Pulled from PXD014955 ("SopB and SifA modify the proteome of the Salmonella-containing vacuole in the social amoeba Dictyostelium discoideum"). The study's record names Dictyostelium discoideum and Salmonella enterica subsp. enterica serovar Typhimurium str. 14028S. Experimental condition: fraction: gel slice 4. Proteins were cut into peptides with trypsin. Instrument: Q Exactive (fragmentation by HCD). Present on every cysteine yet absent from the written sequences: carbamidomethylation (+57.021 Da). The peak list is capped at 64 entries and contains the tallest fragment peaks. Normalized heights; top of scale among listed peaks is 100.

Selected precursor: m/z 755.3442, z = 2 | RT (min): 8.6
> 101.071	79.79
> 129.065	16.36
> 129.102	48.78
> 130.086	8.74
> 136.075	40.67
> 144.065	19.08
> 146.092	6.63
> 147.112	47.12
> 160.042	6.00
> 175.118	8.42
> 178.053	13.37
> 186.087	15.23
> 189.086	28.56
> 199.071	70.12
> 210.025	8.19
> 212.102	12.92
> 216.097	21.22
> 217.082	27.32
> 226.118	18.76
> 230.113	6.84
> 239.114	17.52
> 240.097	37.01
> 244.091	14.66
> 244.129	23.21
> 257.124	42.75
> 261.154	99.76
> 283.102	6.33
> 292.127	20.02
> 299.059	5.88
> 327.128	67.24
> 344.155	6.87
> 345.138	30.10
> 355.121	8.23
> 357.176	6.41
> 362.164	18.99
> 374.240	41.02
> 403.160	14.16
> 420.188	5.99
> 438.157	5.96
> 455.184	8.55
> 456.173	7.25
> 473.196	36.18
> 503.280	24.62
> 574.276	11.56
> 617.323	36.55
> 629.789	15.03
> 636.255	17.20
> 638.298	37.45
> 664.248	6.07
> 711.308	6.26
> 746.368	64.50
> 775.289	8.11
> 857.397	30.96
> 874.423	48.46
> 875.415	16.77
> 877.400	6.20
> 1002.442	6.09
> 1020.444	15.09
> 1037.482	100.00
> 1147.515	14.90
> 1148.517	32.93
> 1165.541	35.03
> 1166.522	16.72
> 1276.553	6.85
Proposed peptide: DTQQYQENEINK [high, 99%]
Modifications: none
Molecular formula: C62H96N18O26
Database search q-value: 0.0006
From protein: Eukaryotic translation initiation factor 3 subunit E (eif3E, Q54CC5)
Location: 27-38
Observed mass: 1508.674 Da
Residues whose order the peaks leave open: D1-T2
Fragment matches:
> 101.071	79.79 "immonium Q"
> 129.065	16.36 "?"
> 129.102	48.78 "y1-18"
> 130.086	8.74 "y1-17"
> 136.075	40.67 "immonium Y"
> 144.065	19.08 "?"
> 146.092	6.63 "?"
> 147.112	47.12 "y1"
> 160.042	6.00 "?"
> 175.118	8.42 "?"
> 178.053	13.37 "?"
> 186.087	15.23 "?"
> 189.086	28.56 "a2"
> 199.071	70.12 "b2-18"
> 210.025	8.19 "?"
> 212.102	12.92 "TQ-18 internal"
> 216.097	21.22 "EN-28 internal"
> 217.082	27.32 "b2"
> 226.118	18.76 "?"
> 230.113	6.84 "TQ internal"
> 239.114	17.52 "?"
> 240.097	37.01 "?"
> 244.091	14.66 "EN internal"
> 244.129	23.21 "y2-17"
> 257.124	42.75 "QQ internal"
> 261.154	99.76 "y2"
> 283.102	6.33 "?"
> 292.127	20.02 "QY internal"
> 299.059	5.88 "?"
> 327.128	67.24 "b3-18"
> 344.155	6.87 "?"
> 345.138	30.10 "b3"
> 355.121	8.23 "?"
> 357.176	6.41 "NEI internal"
> 362.164	18.99 "?"
> 374.240	41.02 "y3"
> 403.160	14.16 "?"
> 420.188	5.99 "QQY internal"
> 438.157	5.96 "?"
> 455.184	8.55 "b4-18"
> 456.173	7.25 "b4-17"
> 473.196	36.18 "b4"
> 503.280	24.62 "y4"
> 574.276	11.56 "?"
> 617.323	36.55 "y5"
> 629.789	15.03 "?"
> 636.255	17.20 "b5"
> 638.298	37.45 "y10-18^2+"
> 664.248	6.07 "?"
> 711.308	6.26 "?"
> 746.368	64.50 "y6"
> 775.289	8.11 "?"
> 857.397	30.96 "y7-17"
> 874.423	48.46 "y7"
> 875.415	16.77 "?"
> 877.400	6.20 "?"
> 1002.442	6.09 "?"
> 1020.444	15.09 "?"
> 1037.482	100.00 "y8"
> 1147.515	14.90 "?"
> 1148.517	32.93 "y9-17"
> 1165.541	35.03 "y9"
> 1166.522	16.72 "?"
> 1276.553	6.85 "?"